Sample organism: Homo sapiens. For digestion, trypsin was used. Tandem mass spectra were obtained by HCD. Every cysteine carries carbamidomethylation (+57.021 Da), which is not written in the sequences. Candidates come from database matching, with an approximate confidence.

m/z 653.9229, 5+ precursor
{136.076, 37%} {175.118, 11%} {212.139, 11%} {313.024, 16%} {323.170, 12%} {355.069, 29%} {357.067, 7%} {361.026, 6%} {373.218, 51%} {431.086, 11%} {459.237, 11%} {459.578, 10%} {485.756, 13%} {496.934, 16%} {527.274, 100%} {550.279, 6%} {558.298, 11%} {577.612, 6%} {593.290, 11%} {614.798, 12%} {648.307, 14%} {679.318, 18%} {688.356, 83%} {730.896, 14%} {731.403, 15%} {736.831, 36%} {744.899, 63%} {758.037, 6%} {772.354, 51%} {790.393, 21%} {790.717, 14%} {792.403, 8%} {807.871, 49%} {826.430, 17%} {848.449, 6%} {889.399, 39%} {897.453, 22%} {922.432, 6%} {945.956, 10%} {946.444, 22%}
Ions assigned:
y1 175.118
y3 373.218
y9++ 485.756
y10++ 550.279
y11++ 614.798
y12++ 679.318
y13++ 736.831
y14++ 772.354
y15++ 807.871
y16++ 889.399
b9++ 527.274
b12++ 688.356
b12+++ 459.237
b13++ 744.899
b13+++ 496.934
b14++ 826.430
int(QPP) 323.170
immonium Y 136.076
Top candidate: RIRGPEESQPPQLYAADEEEAPGTRDPTR - 0.90
Precursor mass error: +0.7 ppm | Matched intensity: 69% | Cleavages seen: 12 of 28 | Measured neutral mass: 3264.578 Da | Stretches of unproven order: R1-Q9, P10-Q12, A21-D26, P27-T28